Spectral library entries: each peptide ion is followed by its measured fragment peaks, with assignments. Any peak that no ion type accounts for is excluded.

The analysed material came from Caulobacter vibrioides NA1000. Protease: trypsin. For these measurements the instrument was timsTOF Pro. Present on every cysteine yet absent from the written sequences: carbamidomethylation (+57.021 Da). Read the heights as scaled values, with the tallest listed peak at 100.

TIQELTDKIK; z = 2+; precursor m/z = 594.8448
343.198, 5 [b3]
345.178, 7 [internal-TDK]
472.237, 6 [b4]
479.264, 25 [y8-NH3++]
503.326, 19 [y4]
544.325, 9 [y9++]
567.318, 7 [b5-H2O]
568.295, 7 [b5-NH3]
604.369, 21 [y5]
717.443, 17 [y6]
846.490, 44 [y7]
929.497, 6 [b8]
956.533, 76 [y8-H2O]
974.554, 67 [y8]
1069.622, 7 [y9-H2O]
1188.684, 100 [precursor]
Conf.: firm, 99%

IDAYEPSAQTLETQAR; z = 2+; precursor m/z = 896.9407
229.114, 16 [b2]
300.153, 23 [b3]
350.134, 4 [internal-DAY]
435.224, 8 [a4]
463.219, 21 [b4]
475.257, 13 [y4]
479.176, 37 [internal-DAYE]
564.264, 13 [a5]
574.245, 6 [b5-H2O]
592.262, 27 [b5]
604.301, 14 [y5]
717.387, 10 [y6]
747.362, 6 [y13++]
776.343, 6 [b7]
782.875, 5 [y14++]
818.432, 16 [y7]
887.927, 5 [precursor-H2O++]
946.500, 5 [y8]
1017.538, 9 [y9]
1183.599, 6 [y11-H2O]
1201.613, 100 [y11]
1792.857, 42 [precursor]
Conf.: firm, 99%

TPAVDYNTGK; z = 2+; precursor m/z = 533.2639
270.144, 8 [b3]
305.180, 9 [y3]
383.190, 10 [internal-PAVD]
419.221, 11 [y4]
484.250, 4 [b5]
524.269, 3 [precursor-H2O++]
565.264, 3 [y5-NH3]
582.289, 21 [y5]
619.313, 4 [a6]
629.296, 3 [b6-H2O]
647.309, 5 [b6]
679.304, 2 [y6-H2O]
697.315, 59 [y6]
796.385, 50 [y7]
867.419, 54 [y8]
946.465, 4 [y9-H2O]
964.474, 100 [y9]
1065.521, 56 [precursor]
Conf.: firm, 99%